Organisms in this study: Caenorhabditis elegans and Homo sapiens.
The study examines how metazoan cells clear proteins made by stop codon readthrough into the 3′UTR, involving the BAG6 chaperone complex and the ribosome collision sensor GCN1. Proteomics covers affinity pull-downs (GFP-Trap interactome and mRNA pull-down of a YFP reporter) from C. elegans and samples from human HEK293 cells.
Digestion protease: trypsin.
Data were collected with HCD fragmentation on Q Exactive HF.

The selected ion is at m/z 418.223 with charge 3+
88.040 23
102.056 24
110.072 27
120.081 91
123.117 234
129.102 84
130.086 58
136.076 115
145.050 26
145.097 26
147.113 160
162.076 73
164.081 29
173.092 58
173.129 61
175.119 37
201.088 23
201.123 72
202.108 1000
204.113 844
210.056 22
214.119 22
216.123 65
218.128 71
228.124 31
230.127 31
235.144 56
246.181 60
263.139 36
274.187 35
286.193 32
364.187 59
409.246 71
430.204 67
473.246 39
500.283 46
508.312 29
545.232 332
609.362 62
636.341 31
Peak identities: 88.040 imm. D; 129.102 y(1)-H2O; 130.086 y(1)-NH3; 136.076 imm. Y; 147.113 y(1); 246.181 y(2); 364.187 internal TVY; 409.246 y(3); 430.204 b(4); 508.312 y(4); 545.232 b(5); 609.362 y(5)
Candidates:
* RTGDDVTVYVK, very high
Mods: none
Molecular formula: C54H89N15O19
Monoisotopic mass: 1251.6459 Da
Organism: Caenorhabditis elegans
Precursor neutral mass: 1251.647 Da